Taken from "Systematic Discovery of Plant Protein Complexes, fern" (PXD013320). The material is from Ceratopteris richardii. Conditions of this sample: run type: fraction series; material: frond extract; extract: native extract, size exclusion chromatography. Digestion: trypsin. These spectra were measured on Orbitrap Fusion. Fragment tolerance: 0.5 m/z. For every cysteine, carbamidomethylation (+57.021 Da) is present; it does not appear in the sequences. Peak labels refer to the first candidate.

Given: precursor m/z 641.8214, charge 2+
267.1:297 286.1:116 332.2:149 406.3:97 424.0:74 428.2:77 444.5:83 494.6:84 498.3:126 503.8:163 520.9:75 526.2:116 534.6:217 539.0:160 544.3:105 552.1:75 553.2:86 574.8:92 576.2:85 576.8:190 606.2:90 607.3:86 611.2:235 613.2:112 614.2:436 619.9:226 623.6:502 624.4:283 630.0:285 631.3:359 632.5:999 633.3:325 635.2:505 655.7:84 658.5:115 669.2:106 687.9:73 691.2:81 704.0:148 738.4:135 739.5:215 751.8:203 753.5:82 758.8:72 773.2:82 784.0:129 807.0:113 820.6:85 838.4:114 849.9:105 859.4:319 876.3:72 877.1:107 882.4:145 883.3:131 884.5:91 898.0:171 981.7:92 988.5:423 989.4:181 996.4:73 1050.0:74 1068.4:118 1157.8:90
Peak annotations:
ion	m/z
y(3)	332.2
y(5)	544.3
y(6)	631.3
y(8)	859.4
y(9)	988.5
b(3)	424.0
b(4)	539.0
b(7)	838.4
y(4)-NH3	428.2
b(3)-H2O	406.3
b(4)-H2O	520.9
a(2)	267.1
precursor-H2O++	632.5
y(9) iso1	989.4
Proposed peptide: MYEDISVLGQK (near certain)
Chemical formula: C56H91N13O19S | Calculated mass: 1281.6275 Da | Share of listed intensity explained: 31% | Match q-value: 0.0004 | Protein match: Complex III subunit 9 (KP509_25G063100, A0A8T2RQY1) | Residues: 58-68 | Measured neutral mass: 1281.628 Da | Stretches of unproven order: M1-Y2, G9-K11